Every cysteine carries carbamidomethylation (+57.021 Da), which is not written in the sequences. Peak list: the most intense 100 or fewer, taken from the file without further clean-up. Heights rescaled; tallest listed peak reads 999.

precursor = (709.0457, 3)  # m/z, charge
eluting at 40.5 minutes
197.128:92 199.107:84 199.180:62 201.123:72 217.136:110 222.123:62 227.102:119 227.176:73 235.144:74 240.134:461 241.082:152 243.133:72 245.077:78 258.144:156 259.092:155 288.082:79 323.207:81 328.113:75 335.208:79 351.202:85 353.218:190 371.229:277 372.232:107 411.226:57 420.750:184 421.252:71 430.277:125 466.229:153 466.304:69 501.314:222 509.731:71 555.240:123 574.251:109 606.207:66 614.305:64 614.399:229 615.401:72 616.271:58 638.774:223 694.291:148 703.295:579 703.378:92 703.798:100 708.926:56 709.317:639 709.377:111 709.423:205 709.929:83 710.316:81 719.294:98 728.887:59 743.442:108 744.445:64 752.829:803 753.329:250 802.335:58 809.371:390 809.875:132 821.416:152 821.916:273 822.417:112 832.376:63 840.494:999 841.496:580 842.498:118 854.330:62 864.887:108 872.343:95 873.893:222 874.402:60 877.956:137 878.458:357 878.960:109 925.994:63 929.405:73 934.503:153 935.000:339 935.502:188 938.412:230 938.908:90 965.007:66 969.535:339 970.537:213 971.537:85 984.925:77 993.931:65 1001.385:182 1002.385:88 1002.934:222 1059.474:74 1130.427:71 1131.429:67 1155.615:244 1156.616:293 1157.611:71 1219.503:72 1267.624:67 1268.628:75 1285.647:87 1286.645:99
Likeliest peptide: EKLLAN(+0.98)GDKWEPELAAAIR
Conf.: 0.85
Competing matches: none of these (prob. 0.15)
Modifications: deamidation on N6
Calculated monoisotopic mass: 2124.1215 Da
Error: -2.9 ppm
Share of listed intensity explained: 46%
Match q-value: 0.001
Order not shown by the fragments: E1-K2, A5-K9, A16-R19
Peak labels:
  430.277 y4
  501.314 y5
  614.399 y6
  743.442 y7
  840.494 y8
  420.750 y8^2+
  969.535 y9
  1155.615 y10
  821.416 y15^2+
  877.956 y16^2+
  934.503 y17^2+
  258.144 b2
  371.229 b3
  1285.647 b11
  925.994 y17-NH3^2+
  240.134 b2-H2O
  353.218 b3-H2O
  466.304 b4-H2O
  1267.624 b11-H2O
  703.378 prec-NH3^3+
  288.082 internal N(+0.98)GD
  411.226 internal PELA
  372.232 b3 13C
  421.252 y8^2+ 13C
  615.401 y6 13C
  744.445 y7 13C
  821.916 y15^2+ 13C
  822.417 y15^2+ 13C2
  841.496 y8 13C
  842.498 y8 13C2
  935.000 y17^2+ 13C
  935.502 y17^2+ 13C2
  970.537 y9 13C
  971.537 y9 13C2
  1156.616 y10 13C
  1157.611 y10 13C2
  1268.628 b11-H2O 13C
  1286.645 b11 13C

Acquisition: The sample material stems from Thermochaetoides thermophila. Conditions of this sample: material: purified mitochondrial complex I. Digestion protease: trypsin. Instrument and fragmentation method: Orbitrap Fusion Lumos, HCD.